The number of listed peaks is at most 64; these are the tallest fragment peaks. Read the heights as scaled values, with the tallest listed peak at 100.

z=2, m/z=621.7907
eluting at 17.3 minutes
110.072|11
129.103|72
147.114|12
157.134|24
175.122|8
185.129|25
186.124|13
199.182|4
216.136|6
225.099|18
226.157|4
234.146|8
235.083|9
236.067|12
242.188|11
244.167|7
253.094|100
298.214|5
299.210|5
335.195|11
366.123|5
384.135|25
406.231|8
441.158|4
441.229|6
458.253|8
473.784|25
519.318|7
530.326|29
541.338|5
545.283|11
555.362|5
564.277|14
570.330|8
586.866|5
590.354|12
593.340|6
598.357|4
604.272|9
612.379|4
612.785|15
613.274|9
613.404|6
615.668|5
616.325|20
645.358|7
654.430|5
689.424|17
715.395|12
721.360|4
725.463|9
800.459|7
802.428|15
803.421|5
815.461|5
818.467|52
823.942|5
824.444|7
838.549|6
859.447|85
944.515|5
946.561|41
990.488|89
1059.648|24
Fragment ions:
- 175.122: y1
- 458.253: y3
- 545.283: y4
- 616.325: y5
- 715.395: y6
- 802.428: y7
- 859.447: y8
- 990.488: y9
- 564.277: y10^2+
- 253.094: b2
- 384.135: b3
- 441.158: b4
- 441.229: y3-NH3
- 235.083: b2-H2O
- 366.123: b3-H2O
- 225.099: a2
- 612.785: precursor-H2O^2+
- 613.274: precursor-NH3^2+
- 110.072: Imm-H
Candidates: {"DHMGSVASPWR": 0.99}
Elemental formula: C53H79N17O16S | Monoisotopic mass: 1241.5611 Da | Error: +4.6 ppm | Intensity explained: 46% | Bonds covered: 9 of 10 | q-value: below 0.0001 | Taxon: Acididesulfobacillus acetoxydans | Precursor neutral mass: 1241.567 Da | Stretches of unproven order: P9-W10
Looks chimeric with: AIIKEVALATSK (2+), giving y1 147.114, b2 185.129, y2 234.146, b3 298.214, y3 335.195, y4 406.231, y5 519.318, y6 590.354, y7 689.424, b7 725.463, y8 818.467, b8 838.549, y9 946.561, y10 1059.648

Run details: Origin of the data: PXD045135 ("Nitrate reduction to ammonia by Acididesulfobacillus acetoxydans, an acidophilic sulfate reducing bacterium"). In terms of species, the sample is from Acididesulfobacillus acetoxydans. The sample: strain: DSM 29876; material: cells; medium: anoxic basal medium with glycerol and yeast extract; time: mid-exponential phase; treatment: nitrate as electron acceptor (20 mM nitrate). For digestion, trypsin was used. Instrument = Orbitrap Exploris 480; fragmentation = HCD.